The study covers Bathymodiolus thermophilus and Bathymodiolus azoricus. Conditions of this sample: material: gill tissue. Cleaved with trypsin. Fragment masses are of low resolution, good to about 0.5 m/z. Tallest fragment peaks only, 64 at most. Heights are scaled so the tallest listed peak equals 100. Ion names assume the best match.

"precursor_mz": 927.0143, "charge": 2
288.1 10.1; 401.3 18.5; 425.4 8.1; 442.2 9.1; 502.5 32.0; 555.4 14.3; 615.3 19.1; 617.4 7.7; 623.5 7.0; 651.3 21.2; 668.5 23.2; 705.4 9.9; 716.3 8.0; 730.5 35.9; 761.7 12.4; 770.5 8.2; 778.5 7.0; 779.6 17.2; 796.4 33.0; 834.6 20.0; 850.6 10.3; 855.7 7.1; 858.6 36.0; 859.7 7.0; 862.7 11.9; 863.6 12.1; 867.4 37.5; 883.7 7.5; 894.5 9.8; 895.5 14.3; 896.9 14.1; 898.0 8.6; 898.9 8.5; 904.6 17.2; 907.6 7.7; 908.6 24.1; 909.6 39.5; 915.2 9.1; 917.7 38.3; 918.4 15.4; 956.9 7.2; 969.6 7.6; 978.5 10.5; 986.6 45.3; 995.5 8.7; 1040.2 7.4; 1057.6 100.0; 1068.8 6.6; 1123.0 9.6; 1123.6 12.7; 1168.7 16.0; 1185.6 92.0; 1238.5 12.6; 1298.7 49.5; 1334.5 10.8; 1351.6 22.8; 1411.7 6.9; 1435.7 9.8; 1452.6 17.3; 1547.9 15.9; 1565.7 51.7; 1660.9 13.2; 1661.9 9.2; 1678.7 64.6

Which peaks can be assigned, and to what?
288.1 [y2+] | 401.3 [y3+] | 502.5 [y4+] | 615.3 [y5+] | 730.5 [y6+] | 858.6 [y7+] | 986.6 [y8+] | 1057.6 [y9+] | 1185.6 [y10+] | 1298.7 [y11+] | 1411.7 [y12+] | 770.5 [y13++] | 834.6 [y14++] | 442.2 [b4+] | 555.4 [b5+] | 668.5 [b6+] | 796.4 [b7+] | 867.4 [b8+] | 995.5 [b9+] | 1123.6 [b10+] | 1238.5 [b11+] | 1351.6 [b12+] | 1452.6 [b13+] | 1565.7 [b14+] | 1678.7 [b15+] | 969.6 [y8-NH3+] | 1168.7 [y10-NH3+] | 651.3 [b6-NH3+] | 778.5 [b7-H2O+] | 779.6 [b7-NH3+] | 978.5 [b9-NH3+] | 1334.5 [b12-NH3+] | 1435.7 [b13-NH3+] | 1547.9 [b14-H2O+] | 1660.9 [b15-H2O+] | 917.7 [precursor-H2O++] | 859.7 [y7+ isotope]

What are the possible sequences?
ANQQLLQAQQDLTLLR (firm)

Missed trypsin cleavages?
No.